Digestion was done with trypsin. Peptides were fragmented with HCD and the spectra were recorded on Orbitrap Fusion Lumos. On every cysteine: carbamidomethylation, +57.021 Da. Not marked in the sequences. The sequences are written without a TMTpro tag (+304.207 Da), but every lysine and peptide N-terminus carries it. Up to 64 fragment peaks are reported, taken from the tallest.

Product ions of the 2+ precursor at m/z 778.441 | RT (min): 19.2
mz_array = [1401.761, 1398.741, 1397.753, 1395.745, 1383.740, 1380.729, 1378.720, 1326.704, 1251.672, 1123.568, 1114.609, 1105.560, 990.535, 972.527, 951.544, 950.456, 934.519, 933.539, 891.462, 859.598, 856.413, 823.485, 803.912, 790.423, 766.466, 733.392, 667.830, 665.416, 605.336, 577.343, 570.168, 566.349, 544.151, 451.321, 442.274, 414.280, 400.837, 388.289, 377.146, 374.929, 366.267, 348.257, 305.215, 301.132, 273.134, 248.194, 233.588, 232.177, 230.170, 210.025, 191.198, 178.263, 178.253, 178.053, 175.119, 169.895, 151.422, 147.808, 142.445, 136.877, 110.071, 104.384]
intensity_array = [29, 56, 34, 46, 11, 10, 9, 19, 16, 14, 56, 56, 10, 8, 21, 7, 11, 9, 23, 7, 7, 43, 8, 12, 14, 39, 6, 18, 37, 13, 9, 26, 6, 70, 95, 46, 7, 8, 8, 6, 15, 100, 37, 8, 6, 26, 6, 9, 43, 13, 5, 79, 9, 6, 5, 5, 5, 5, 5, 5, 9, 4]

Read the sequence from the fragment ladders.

For precursor m/z 778.441 and charge 2+: neutral mass 1554.867 Da.

Stepping through the y ions from the C-terminus, beginning from water plus a proton (19.018):
y1 451.321: +432.303 = K(+304.21)
y2 566.349: +115.028 = D
y3 665.416: +99.067 = V
y4 766.466: +101.050 = T
y5 823.485: +57.019 = G
y6 951.544: +128.059 = Q
y7 1114.609: +163.065 = Y
Gap from the last y ion to MH+: 441.27 = H with the terminal +304.21

Reading the b ions from the N-terminus, with a proton (1.007) as the start:
b1 442.274: +441.267 = H with the terminal +304.21
b2 605.336: +163.062 = Y
b3 733.392: +128.056 = Q
b4 790.423: +57.031 = G
b5 891.462: +101.039 = T
b6 990.535: +99.073 = V
b7 1105.560: +115.025 = D
Spacing between the final b ion and MH+ minus water: 432.30 = K(+304.21)

Assigned peptide HYQGTVDK, theoretical mass 1554.865 Da.

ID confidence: secure, 99%
Assigned peaks: imm(H) (110.07) | intact tag (305.22) | a1 (414.28) | b1 (442.27) | y1 (451.32) | y2 (566.35) | a2 (577.34) | b2 (605.34) | y3 (665.42) | b3 (733.39) | y4 (766.47) | b4 (790.42) | y5 (823.49) | b5 (891.46) | y6-H2O (933.54) | y6-NH3 (934.52) | y6 (951.54) | b6-H2O (972.53) | b6 (990.54) | b7 (1105.56) | y7 (1114.61)